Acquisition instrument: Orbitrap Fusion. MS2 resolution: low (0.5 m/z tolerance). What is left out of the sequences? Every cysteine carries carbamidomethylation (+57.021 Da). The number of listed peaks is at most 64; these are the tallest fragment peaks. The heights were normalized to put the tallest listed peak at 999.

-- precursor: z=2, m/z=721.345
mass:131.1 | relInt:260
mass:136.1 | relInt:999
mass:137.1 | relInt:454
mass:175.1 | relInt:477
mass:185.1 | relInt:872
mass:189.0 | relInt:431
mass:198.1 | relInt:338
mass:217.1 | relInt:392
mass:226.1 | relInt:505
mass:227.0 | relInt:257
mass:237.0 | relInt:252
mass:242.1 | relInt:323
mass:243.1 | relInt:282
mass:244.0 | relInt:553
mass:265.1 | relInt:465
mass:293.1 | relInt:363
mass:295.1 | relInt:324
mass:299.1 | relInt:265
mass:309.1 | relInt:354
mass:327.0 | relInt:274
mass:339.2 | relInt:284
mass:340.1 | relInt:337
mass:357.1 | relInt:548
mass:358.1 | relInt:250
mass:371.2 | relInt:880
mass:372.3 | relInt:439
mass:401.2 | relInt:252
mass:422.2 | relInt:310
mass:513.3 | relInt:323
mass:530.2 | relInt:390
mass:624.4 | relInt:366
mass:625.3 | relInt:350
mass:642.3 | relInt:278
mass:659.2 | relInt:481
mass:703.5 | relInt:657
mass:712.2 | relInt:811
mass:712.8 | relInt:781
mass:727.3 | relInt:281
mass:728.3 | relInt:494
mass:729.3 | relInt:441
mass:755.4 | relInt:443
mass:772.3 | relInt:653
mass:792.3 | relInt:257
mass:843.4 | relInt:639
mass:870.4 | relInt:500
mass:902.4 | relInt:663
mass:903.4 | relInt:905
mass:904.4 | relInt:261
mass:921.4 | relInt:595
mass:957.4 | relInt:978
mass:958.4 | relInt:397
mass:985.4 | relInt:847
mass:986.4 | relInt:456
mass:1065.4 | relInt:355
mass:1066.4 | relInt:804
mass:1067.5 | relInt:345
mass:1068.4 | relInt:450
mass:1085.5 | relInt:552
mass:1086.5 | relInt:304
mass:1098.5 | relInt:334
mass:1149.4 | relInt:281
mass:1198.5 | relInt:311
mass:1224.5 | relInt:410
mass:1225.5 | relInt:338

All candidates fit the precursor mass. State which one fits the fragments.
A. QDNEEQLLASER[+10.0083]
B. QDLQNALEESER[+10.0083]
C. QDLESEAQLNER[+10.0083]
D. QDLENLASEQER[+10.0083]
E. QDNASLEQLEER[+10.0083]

B fits best.

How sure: confident, 99%
Fragment matches: {"185.1": "y1", "401.2": "y3", "530.2": "y4", "659.2": "y5", "772.3": "y6", "843.4": "y7", "422.2": "y7 2+", "957.4": "y8", "1085.5": "y9", "1198.5": "y10", "244.0": "b2", "357.1": "b3", "339.2": "b3-H2O", "340.1": "b3-NH3", "642.3": "a6 or y5-NH3", "712.2": "p-H2O 2+", "958.4": "y8 iso1", "1086.5": "y9 iso1"}